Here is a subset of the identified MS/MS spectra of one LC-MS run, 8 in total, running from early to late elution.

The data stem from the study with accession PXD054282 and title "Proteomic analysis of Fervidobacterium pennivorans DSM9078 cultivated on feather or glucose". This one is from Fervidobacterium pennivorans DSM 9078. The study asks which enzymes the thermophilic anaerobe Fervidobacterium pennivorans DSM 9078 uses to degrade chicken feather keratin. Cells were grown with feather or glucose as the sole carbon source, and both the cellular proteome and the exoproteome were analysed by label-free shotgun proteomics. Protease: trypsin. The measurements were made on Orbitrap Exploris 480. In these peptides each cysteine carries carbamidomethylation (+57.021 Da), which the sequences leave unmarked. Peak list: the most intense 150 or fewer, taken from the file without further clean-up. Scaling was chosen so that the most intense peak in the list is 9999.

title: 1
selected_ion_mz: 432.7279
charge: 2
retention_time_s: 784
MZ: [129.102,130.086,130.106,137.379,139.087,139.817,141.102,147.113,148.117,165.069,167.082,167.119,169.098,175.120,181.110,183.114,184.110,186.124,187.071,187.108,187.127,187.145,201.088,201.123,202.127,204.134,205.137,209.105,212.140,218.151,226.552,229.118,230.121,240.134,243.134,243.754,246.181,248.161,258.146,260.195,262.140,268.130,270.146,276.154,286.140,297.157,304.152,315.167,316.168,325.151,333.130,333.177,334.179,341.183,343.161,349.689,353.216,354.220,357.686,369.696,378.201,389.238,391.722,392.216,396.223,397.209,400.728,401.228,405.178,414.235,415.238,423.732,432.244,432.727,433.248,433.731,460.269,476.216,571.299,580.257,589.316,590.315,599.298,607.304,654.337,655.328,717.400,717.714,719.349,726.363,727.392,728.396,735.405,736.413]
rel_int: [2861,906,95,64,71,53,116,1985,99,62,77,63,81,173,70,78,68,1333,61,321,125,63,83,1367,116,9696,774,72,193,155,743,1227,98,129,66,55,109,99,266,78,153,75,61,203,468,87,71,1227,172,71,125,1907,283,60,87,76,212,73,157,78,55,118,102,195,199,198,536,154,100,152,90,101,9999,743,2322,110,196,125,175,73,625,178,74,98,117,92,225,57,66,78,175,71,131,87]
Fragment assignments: 147.113 [y1 +K] | 276.154 [y2 +E] | 389.238 [y3 +L] | 460.269 [y4 +A] | 589.316 [y5 +E] | 405.178 [b3 +M[Oxidation]KE] | 476.216 [b4 +A] | 129.102 [y1-H2O] | 130.086 [y1-NH3] | 258.146 [y2-H2O] | 212.140 [b2-CH4SO] | 341.183 [b3-CH4SO] | 400.728 [prec-CH4SO^2+] | 432.727 [prec^2+] | 130.106 [y1-H2O 13C] | 148.117 [y1 13C] | 401.228 [prec-CH4SO^2+ 13C] | 590.315 [y5 13C]
Shortlist:
- M[Oxidation]KEALEK: high, 99%

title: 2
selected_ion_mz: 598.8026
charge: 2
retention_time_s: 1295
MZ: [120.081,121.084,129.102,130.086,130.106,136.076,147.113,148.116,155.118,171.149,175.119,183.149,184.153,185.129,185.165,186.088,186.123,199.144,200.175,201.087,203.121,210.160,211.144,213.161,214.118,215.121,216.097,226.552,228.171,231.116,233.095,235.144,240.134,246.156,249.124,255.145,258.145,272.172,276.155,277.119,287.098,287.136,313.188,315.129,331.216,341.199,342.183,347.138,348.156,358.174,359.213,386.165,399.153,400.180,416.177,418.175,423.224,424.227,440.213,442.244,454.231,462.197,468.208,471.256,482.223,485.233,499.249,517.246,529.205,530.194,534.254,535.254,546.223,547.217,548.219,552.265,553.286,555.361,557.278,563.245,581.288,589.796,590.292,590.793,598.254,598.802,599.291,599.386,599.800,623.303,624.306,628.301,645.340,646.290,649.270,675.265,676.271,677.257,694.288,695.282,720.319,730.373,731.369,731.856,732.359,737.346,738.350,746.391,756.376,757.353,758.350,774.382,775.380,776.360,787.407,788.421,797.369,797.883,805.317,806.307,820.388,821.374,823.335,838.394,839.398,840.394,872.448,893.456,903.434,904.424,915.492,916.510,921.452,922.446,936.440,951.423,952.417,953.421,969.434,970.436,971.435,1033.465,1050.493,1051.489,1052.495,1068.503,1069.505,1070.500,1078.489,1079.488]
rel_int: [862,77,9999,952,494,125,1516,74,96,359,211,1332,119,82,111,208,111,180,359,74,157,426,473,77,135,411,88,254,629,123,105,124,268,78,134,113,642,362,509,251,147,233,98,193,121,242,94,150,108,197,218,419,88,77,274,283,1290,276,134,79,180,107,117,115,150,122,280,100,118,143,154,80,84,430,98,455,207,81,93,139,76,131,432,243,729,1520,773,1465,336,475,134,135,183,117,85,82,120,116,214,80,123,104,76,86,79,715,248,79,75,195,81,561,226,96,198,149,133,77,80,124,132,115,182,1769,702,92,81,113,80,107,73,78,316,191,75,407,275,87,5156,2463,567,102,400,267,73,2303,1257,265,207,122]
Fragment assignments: 147.113 [y1 +K] | 276.155 [y2 +E] | 423.224 [y3 +F] | 552.265 [y4 +E] | 623.303 [y5 +A] | 737.346 [y6 +N] | 838.394 [y7 +T] | 969.434 [y8 +M] | 1068.503 [y9 +V] | 228.171 [b2 +KV] | 359.213 [b3 +M] | 645.340 [b6 +TNA] | 774.382 [b7 +E] | 921.452 [b8 +F] | 1050.493 [b9 +E] | 129.102 [y1-H2O] | 130.086 [y1-NH3] | 258.145 [y2-H2O] | 534.254 [y4-H2O] | 720.319 [y6-NH3] | 820.388 [y7-H2O] | 821.374 [y7-NH3] | 951.423 [y8-H2O] | 210.160 [b2-H2O] | 211.144 [b2-NH3] | 341.199 [b3-H2O] | 342.183 [b3-NH3] | 442.244 [b4-H2O] | 557.278 [b5-NH3] | 756.376 [b7-H2O] | 757.353 [b7-NH3] | 903.434 [b8-H2O] | 904.424 [b8-NH3] | 1033.465 [b9-NH3] | 200.175 [a2] | 331.216 [a3] | 746.391 [a7] | 893.456 [a8] | 589.796 [prec-H2O^2+] | 590.292 [prec-NH3^2+] | 598.802 [prec^2+] | 186.088 [int NA] | 201.087 [int AE] | 203.121 [int VM-CO] | 216.097 [int TN] | 231.116 [int VM] | 233.095 [int MT] | 249.124 [int EF-CO] | 277.119 [int EF] | 287.136 [int TNA] | 315.129 [int NAE] | 347.138 [int MTN] | 348.156 [int AEF] | 416.177 [int TNAE] | 418.175 [int MTNA] | 462.197 [int NAEF] | 120.081 [immonium F] | 121.084 [immonium F 13C] | 130.106 [y1-H2O 13C] | 148.116 [y1 13C] | 424.227 [y3 13C] | 535.254 [y4-H2O 13C] | 590.793 [prec-NH3^2+ 13C] | 624.306 [y5 13C] | 738.350 [y6 13C] | 758.350 [b7-NH3 13C] | 775.380 [b7 13C] | 839.398 [y7 13C] | 840.394 [y7 13C2] | 970.436 [y8 13C] | 971.435 [y8 13C2] | 1051.489 [b9 13C] | 1052.495 [b9 13C2] | 1069.505 [y9 13C] | 1070.500 [y9 13C2]
Shortlist:
- KVMTNAEFEK: high, 99%

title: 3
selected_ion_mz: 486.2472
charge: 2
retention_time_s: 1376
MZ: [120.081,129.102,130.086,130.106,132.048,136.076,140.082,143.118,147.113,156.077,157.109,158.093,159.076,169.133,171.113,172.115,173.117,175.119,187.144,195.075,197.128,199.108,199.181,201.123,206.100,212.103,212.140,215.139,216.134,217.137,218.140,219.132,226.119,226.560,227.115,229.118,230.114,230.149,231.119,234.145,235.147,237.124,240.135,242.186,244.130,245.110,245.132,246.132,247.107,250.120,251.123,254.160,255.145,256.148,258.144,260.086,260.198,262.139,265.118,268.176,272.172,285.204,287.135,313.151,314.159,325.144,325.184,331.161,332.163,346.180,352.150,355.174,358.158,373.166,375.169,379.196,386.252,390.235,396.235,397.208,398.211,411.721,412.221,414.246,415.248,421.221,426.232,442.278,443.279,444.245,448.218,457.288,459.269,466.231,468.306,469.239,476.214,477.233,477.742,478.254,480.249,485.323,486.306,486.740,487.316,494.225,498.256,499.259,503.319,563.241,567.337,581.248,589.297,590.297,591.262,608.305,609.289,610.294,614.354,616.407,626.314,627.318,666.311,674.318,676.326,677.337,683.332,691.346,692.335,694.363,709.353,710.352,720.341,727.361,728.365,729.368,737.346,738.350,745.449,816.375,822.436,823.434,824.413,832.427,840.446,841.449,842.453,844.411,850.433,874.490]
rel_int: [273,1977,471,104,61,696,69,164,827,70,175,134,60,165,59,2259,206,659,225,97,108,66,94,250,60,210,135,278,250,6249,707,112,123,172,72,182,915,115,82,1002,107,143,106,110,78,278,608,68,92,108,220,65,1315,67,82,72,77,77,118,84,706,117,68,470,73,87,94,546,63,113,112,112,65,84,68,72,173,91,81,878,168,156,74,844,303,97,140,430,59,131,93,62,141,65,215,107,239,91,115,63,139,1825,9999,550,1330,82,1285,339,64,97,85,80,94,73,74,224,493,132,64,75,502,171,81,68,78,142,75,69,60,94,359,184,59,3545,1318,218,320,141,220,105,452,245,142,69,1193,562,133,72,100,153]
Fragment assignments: 147.113 [y1 +K] | 234.145 [y2 +S] | 397.208 [y3 +Y] | 498.256 [y4 +T] | 626.314 [y5 +Q] | 727.361 [y6 +T] | 840.446 [y7 +L] | 245.132 [b2 +ML] | 346.180 [b3 +T] | 129.102 [y1-H2O] | 130.086 [y1-NH3] | 216.134 [y2-H2O] | 379.196 [y3-H2O] | 480.249 [y4-H2O] | 608.305 [y5-H2O] | 609.289 [y5-NH3] | 709.353 [y6-H2O] | 822.436 [y7-H2O] | 411.721 [y7-H2O^2+] | 720.341 [b6-H2O] | 217.137 [a2] | 187.144 [int LT-CO] | 197.128 [int LT-H2O] | 212.103 [int TQ-H2O] | 215.139 [int LT] | 230.114 [int TQ] | 237.124 [int TY-CO] | 247.107 [int TY-H2O] | 265.118 [int TY] | 313.151 [int TQT-H2O] | 331.161 [int TQT] | 352.150 [int TYS] | 444.245 [int LTQT] | 494.225 [int TQTY] | 136.076 [immonium Y] | 130.106 [y1-H2O 13C] | 218.140 [a2 13C] | 231.119 [int TQ 13C] | 235.147 [y2 13C] | 332.163 [int TQT 13C] | 398.211 [y3 13C] | 412.221 [y7-H2O^2+ 13C] | 499.259 [y4 13C] | 610.294 [y5-NH3 13C] | 627.318 [y5 13C] | 710.352 [y6-H2O 13C] | 728.365 [y6 13C] | 729.368 [y6 13C2] | 823.434 [y7-H2O 13C] | 841.449 [y7 13C] | 842.453 [y7 13C2]
Shortlist:
- MLTQTYSK: high, 99%

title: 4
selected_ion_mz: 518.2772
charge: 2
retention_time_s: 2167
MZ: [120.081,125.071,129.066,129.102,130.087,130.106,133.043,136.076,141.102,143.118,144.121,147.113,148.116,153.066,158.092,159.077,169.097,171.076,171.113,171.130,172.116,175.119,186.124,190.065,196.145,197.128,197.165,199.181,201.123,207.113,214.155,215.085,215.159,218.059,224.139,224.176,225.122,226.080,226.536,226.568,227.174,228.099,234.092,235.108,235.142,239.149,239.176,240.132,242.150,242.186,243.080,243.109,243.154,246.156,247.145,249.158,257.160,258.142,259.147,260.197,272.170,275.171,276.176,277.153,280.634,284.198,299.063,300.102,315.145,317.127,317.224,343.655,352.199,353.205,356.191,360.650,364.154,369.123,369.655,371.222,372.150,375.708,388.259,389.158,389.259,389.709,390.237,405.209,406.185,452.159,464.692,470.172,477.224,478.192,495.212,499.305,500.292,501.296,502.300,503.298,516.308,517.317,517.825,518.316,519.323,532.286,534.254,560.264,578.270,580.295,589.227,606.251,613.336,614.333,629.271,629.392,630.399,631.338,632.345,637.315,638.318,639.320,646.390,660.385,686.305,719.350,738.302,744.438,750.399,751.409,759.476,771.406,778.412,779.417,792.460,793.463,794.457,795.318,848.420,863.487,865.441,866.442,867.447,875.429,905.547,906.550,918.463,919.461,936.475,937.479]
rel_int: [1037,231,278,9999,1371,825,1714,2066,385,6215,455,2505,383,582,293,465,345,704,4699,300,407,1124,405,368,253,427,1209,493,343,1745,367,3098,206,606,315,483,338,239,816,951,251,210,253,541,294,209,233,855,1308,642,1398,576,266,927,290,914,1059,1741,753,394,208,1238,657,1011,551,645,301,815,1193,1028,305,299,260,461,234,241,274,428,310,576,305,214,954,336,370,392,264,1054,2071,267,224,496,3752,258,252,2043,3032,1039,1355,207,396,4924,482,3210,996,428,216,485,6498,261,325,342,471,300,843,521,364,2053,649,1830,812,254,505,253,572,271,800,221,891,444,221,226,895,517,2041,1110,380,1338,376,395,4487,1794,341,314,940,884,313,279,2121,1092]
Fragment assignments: 147.113 [y1 +K] | 260.197 [y2 +L] | 388.259 [y3 +Q] | 502.300 [y4 +N] | 631.338 [y5 +E] | 778.412 [y6 +F] | 389.709 [y6^2+] | 865.441 [y7 +S] | 936.475 [y8 +A] | 171.113 [b2 +VA] | 258.142 [b3 +S] | 405.209 [b4 +F] | 534.254 [b5 +E] | 129.102 [y1-H2O] | 130.087 [y1-NH3] | 242.186 [y2-H2O] | 371.222 [y3-NH3] | 613.336 [y5-H2O] | 848.420 [y7-NH3] | 918.463 [y8-H2O] | 240.132 [b3-H2O] | 143.118 [a2] | 356.191 [int NQL] | 372.150 [int ENQ] | 478.192 [int SFEN] | 120.081 [immonium F] | 130.106 [y1-H2O 13C] | 144.121 [a2 13C] | 148.116 [y1 13C] | 172.116 [b2 13C] | 259.147 [b3 13C] | 389.259 [y3 13C] | 614.333 [y5-H2O 13C] | 632.345 [y5 13C] | 779.417 [y6 13C] | 866.442 [y7 13C] | 867.447 [y7 13C2] | 919.461 [y8-H2O 13C] | 937.479 [y8 13C]
Shortlist:
- VASFENQLK: high, 99%

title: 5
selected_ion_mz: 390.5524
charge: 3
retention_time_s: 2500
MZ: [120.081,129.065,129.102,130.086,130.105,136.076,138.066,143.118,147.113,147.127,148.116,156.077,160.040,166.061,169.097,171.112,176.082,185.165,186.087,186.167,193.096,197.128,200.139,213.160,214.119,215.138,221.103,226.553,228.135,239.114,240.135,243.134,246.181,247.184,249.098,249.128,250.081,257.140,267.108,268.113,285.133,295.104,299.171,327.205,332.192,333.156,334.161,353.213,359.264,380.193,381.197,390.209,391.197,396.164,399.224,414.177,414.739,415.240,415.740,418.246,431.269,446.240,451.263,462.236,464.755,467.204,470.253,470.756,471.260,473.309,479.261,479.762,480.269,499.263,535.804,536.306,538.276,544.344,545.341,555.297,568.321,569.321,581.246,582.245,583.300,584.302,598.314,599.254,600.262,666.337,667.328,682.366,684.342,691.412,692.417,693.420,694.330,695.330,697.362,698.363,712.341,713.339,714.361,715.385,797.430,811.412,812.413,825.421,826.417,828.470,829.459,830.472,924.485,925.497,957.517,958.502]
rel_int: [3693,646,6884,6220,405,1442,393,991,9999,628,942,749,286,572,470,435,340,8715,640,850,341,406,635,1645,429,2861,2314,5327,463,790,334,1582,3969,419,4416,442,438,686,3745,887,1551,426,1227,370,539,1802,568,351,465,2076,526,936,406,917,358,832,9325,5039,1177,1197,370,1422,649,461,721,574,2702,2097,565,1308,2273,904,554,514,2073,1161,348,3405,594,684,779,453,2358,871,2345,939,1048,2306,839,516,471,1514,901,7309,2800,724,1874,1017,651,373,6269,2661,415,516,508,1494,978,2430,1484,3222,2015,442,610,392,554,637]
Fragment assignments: 147.113 [y1 +K] | 332.192 [y4 +GAG] | 568.321 [y6 +HV] | 715.385 [y7 +F] | 464.755 [y9^2+ +VN] | 129.065 [b2 +AG] | 129.102 [y1-H2O] | 130.086 [y1-NH3] | 120.081 [immonium F] | 130.105 [y1-H2O 13C] | 148.116 [y1 13C] | 569.321 [y6 13C]
Shortlist:
- AGIVNFHVGAGK: high, 98%
Further peaks fit a co-eluting peptide: VIEHFANIVK/3 at m/z 390.56, with 213.160 [b2] | 246.181 [y2] | 359.264 [y3] | 473.309 [y4] | 479.261 [b4] | 544.344 [y5] | 691.412 [y6] | 697.362 [b6] | 811.412 [b7] | 828.470 [y7] | 957.517 [y8]

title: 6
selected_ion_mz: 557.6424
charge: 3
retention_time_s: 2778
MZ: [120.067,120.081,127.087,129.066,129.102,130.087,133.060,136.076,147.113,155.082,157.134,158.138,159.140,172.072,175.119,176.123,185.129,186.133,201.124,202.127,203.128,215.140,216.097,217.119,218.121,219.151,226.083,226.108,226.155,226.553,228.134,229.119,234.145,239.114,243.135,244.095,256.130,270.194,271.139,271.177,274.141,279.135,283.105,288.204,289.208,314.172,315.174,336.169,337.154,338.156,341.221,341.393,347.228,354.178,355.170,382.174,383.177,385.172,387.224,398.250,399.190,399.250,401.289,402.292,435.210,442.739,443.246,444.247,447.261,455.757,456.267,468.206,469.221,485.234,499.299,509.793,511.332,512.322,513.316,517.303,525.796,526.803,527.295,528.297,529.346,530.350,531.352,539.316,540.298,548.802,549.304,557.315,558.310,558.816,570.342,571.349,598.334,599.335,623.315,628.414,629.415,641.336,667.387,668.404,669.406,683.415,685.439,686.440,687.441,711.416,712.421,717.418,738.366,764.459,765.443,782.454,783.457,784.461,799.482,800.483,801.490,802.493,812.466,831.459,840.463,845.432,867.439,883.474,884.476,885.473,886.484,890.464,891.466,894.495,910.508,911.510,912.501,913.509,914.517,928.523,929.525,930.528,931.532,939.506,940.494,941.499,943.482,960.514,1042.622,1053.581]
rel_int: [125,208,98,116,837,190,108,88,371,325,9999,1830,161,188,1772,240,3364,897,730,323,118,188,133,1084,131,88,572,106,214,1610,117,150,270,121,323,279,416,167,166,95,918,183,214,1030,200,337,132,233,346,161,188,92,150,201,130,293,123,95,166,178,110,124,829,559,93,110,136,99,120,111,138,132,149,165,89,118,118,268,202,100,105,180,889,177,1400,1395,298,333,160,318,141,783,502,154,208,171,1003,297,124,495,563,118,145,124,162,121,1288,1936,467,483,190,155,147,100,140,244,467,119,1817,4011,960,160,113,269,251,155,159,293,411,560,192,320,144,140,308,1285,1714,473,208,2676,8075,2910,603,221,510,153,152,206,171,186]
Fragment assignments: 147.113 [y1 +K] | 234.145 [y2 +S] | 347.228 [y3 +L] | 717.418 [y6 +EQL] | 831.459 [y7 +N] | 960.514 [y8 +E] | 270.194 [b2 +RI] | 398.250 [b3 +Q] | 527.295 [b4 +E] | 598.334 [b5 +A] | 711.416 [b6 +L] | 840.463 [b7 +E] | 129.102 [y1-H2O] | 130.087 [y1-NH3] | 217.119 [y2-NH3] | 943.482 [y8-NH3] | 127.087 [b2-NH3^2+] | 499.299 [a4] | 812.466 [a7] | 218.121 [y2-NH3 13C] | 528.297 [b4 13C] | 599.335 [b5 13C] | 712.421 [b6 13C]
Shortlist:
- RIQEALENEQLLSK: fairly high, 90%

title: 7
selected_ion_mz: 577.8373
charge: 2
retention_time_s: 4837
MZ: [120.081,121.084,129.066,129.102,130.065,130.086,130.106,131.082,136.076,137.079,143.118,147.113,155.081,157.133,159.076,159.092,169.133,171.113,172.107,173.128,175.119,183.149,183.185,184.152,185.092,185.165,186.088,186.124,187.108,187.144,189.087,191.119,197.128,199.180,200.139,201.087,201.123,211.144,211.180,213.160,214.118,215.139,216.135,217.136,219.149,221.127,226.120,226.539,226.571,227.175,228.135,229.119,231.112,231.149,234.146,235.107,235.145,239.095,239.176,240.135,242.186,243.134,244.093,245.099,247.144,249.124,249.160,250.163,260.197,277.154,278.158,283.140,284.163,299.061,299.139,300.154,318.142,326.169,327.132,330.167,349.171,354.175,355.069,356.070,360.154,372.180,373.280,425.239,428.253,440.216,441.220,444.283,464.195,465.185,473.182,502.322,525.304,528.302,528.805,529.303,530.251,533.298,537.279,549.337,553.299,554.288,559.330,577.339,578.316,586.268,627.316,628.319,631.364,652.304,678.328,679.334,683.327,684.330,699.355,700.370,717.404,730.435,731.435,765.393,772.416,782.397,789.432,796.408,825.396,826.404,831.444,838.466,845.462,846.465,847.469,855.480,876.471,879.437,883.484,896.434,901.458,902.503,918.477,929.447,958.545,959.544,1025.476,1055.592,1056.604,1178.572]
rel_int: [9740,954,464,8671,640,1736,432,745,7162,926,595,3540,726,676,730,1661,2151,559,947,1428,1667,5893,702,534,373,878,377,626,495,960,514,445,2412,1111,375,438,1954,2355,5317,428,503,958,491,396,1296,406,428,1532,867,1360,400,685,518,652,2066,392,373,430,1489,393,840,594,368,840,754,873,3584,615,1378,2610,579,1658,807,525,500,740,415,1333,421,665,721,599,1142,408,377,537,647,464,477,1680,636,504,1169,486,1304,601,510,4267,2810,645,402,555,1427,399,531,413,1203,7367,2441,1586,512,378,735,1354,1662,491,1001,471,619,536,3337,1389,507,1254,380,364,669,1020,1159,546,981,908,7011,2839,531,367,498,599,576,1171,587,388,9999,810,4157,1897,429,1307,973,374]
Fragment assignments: 147.113 [y1 +K] | 260.197 [y2 +L] | 373.280 [y3 +I] | 502.322 [y4 +E] | 631.364 [y5 +E] | 730.435 [y6 +V] | 845.462 [y7 +D] | 958.545 [y8 +I] | 1055.592 [y9 +P] | 528.302 [y9^2+] | 197.128 [b2 +VP] | 425.239 [b4 +ID] | 782.397 [b7 +VEE] | 129.102 [y1-H2O] | 130.086 [y1-NH3] | 242.186 [y2-H2O] | 169.133 [a2] | 130.106 [y1-H2O 13C] | 528.805 [y9^2+ 13C] | 529.303 [y9^2+ 13C2] | 731.435 [y6 13C] | 846.465 [y7 13C] | 847.469 [y7 13C2] | 959.544 [y8 13C] | 1056.604 [y9 13C]
Shortlist:
- VPIDVEEILK: high, 99%

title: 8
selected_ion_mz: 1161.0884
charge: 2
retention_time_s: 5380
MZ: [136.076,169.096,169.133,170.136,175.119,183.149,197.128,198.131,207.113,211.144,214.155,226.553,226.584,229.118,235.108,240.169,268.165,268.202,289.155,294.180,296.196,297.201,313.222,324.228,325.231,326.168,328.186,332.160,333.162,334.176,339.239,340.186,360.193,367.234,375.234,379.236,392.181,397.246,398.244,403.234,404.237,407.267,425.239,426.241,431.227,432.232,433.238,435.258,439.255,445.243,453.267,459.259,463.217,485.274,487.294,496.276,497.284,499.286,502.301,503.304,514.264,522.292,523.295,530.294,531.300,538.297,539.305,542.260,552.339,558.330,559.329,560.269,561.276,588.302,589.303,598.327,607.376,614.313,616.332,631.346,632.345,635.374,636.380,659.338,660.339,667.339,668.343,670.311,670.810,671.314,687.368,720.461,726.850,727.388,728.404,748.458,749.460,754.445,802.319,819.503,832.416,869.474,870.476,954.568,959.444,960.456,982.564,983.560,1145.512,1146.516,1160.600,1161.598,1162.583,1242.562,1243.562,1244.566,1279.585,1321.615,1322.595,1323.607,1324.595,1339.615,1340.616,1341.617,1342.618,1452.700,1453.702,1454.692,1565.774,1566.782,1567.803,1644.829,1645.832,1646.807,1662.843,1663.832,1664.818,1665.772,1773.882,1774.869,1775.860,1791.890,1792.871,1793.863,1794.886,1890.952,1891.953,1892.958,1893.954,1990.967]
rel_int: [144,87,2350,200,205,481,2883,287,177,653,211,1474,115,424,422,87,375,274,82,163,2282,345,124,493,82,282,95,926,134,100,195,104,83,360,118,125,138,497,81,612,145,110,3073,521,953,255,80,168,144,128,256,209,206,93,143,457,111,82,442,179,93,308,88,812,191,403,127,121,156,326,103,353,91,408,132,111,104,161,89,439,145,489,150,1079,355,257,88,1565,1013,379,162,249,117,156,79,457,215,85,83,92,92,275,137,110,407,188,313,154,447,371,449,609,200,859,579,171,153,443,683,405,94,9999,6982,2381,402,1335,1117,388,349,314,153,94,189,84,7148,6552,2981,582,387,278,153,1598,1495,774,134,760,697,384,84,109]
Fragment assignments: 175.119 [y1 +R] | 375.234 [y3 +SL] | 538.297 [y4 +Y] | 667.339 [y5 +E] | 959.444 [y7 +YE] | 1145.512 [y9 +GE] | 1242.562 [y10 +P] | 1339.615 [y11 +P] | 670.311 [y11^2+] | 1452.700 [y12 +L] | 726.850 [y12^2+] | 1565.774 [y13 +I] | 1662.843 [y14 +P] | 1791.890 [y15 +E] | 1890.952 [y16 +V] | 235.108 [b2 +YA] | 332.160 [b3 +P] | 431.227 [b4 +V] | 530.294 [b5 +V] | 659.338 [b6 +E] | 869.474 [b8 +PI] | 982.564 [b9 +L] | 1321.615 [y11-H2O] | 1322.595 [y11-NH3] | 1644.829 [y14-H2O] | 1773.882 [y15-H2O] | 207.113 [a2] | 403.234 [a4] | 502.301 [a5] | 631.346 [a6] | 954.568 [a9] | 169.096 [int AP] | 169.133 [int PV-CO] | 183.149 [int PI-CO] | 197.128 [int PV] | 211.144 [int PI] | 229.118 [int VE] | 268.165 [int APV] | 296.196 [int PVV] | 324.228 [int PIL] | 326.168 [int VEP] | 328.186 [int VVE] | 340.186 [int EPI] | 367.234 [int APVV] | 425.239 [int PVVE] | 439.255 [int VEPI] | 453.267 [int EPIL] | 522.292 [int PVVEP] | 635.374 [int PVVEPI] | 136.076 [immonium Y] | 170.136 [int PV-CO 13C] | 198.131 [int PV 13C] | 297.201 [int PVV 13C] | 325.231 [int PIL 13C] | 333.162 [b3 13C] | 404.237 [a4 13C] | 426.241 [int PVVE 13C] | 432.232 [b4 13C] | 433.238 [b4 13C2] | 503.304 [a5 13C] | 523.295 [int PVVEP 13C] | 531.300 [b5 13C] | 539.305 [y4 13C] | 632.345 [a6 13C] | 636.380 [int PVVEPI 13C] | 660.339 [b6 13C] | 668.343 [y5 13C] | 670.810 [y11^2+ 13C] | 671.314 [y11^2+ 13C2] | 870.476 [b8 13C] | 960.456 [y7 13C] | 983.560 [b9 13C] | 1146.516 [y9 13C] | 1243.562 [y10 13C] | 1244.566 [y10 13C2] | 1323.607 [y11-NH3 13C] | 1340.616 [y11 13C] | 1341.617 [y11 13C2] | 1342.618 [y11 13C3] | 1453.702 [y12 13C] | 1566.782 [y13 13C] | 1663.832 [y14 13C] | 1891.953 [y16 13C] | 1892.958 [y16 13C2] | 1893.954 [y16 13C3]
Shortlist:
- YAPVVEPILPPGEYEEYSLR: high, 99%